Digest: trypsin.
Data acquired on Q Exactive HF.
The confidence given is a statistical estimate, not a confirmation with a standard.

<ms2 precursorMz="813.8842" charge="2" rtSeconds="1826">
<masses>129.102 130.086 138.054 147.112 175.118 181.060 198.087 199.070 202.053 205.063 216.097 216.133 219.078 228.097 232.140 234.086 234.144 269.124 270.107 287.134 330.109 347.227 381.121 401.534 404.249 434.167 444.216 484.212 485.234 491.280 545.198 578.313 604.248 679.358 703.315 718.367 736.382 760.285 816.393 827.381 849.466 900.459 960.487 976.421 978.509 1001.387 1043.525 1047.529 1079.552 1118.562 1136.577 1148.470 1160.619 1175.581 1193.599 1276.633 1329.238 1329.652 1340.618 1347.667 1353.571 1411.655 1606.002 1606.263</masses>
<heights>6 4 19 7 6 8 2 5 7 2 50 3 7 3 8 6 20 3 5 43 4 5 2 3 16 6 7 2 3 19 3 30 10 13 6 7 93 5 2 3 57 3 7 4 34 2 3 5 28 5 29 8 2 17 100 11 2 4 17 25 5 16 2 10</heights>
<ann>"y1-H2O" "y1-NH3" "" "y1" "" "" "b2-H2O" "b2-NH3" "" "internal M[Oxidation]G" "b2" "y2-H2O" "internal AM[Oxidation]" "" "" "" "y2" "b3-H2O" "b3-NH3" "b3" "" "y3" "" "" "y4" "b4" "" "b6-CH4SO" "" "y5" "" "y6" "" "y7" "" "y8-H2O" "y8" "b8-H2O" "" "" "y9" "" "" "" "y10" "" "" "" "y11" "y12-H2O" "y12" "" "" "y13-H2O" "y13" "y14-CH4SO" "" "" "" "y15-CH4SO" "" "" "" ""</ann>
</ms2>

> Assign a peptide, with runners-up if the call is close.
SQAM[Oxidation]GGTELGTSSGLSK
Certainty: 0.99

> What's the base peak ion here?
m/z 1193.599 is identified as y13, representing the last 13 residues (GGTELGTSSGLSK), charge 1+.